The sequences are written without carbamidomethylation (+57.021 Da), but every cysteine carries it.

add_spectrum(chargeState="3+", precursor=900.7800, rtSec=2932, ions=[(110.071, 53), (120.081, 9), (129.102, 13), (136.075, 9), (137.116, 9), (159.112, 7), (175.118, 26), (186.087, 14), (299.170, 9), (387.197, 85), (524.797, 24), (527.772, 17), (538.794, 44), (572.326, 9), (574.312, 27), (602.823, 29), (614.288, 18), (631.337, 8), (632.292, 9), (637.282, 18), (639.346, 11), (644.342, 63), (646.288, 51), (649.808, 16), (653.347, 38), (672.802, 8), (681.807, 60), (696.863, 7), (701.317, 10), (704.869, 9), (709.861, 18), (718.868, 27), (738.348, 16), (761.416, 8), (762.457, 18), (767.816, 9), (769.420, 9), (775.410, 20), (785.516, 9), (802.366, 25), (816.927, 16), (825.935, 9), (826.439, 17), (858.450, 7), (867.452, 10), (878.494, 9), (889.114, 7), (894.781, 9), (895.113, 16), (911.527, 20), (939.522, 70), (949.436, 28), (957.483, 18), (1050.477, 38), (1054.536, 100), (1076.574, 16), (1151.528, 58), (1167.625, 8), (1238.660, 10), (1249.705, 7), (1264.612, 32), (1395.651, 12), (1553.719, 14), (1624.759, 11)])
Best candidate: IIRQEEGLHAGTMLTTFTAQDPDR (0.99)
Modified residues: none
Formula: C115H186N34O39S
Monoisotopic mass: 2699.3337 Da
Error: -5.8 ppm
Source protein: Cadherin-2 (CDH2, P19022)
Position in protein: 503-526
Organism: Homo sapiens
Measured neutral mass: 2699.318 Da
Labelled peaks:
175.12: y1
387.20: y3
701.32: y6
802.37: y7
949.44: y8
1050.48: y9
1151.53: y10
1264.61: y11
1395.65: y12
1553.72: y14
1624.76: y15
769.42: b6
826.44: b7
939.52: b8
1076.57: b9
538.79: b9^2+
574.31: b10^2+
602.82: b11^2+
653.35: b12^2+
718.87: b13^2+
775.41: b14^2+
825.94: b15^2+
644.34: b12-H2O^2+
709.86: b13-H2O^2+
816.93: b15-H2O^2+
867.45: b16-H2O^2+
911.53: a8
894.78: precursor-H2O^3+
895.11: precursor-NH3^3+
110.07: H immonium
120.08: F immonium

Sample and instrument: Sample origin: Homo sapiens. Sample details: strain: HEK293; material: cells; extract: total proteome; method: SILAC labelling; fraction: 11. Enzyme used for proteolysis: trypsin. How were the ions fragmented? By HCD.